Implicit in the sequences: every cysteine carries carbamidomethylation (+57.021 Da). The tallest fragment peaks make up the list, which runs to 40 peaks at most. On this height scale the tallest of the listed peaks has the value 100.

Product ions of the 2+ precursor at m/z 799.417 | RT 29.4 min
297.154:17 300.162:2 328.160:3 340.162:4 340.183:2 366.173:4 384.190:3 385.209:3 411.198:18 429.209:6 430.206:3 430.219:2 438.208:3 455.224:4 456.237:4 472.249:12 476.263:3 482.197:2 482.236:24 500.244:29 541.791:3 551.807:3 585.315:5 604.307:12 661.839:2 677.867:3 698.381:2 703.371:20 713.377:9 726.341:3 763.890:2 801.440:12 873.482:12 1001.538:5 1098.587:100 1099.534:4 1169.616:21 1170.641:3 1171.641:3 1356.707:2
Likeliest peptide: ATAGGAAPQAVVEAAASR
ID confidence: 0.99
Other possibilities: none found
Chemical formula: C66H112N22O24
Matched intensity: 80%
Bonds covered: 9 of 17
Source protein: Type II secretion pathway protein M (CCNA_00181, A0A0H3C2Y8)
Location: 74-91
Stretches of unproven order: G4-A6, A10-V11, E13-R18
Fragment assignments:
int APQ	297.15
b5-H2O	340.16
b6-H2O	411.20
b6	429.21
a7	472.25
b7-H2O	482.24
b7	500.24
y12++	585.32
y6	604.31
y15++	677.87
y7	703.37
y16++	713.38
y17++	763.89
y9	873.48
y10	1001.54
y11	1098.59
y12	1169.62

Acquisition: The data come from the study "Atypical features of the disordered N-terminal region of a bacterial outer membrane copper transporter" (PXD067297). Sampled organism(s): Caulobacter vibrioides NA1000. Conditions of this sample: strain: NA1000; medium: PYE. The proteins underwent trypsin digestion. Data were collected on timsTOF Pro.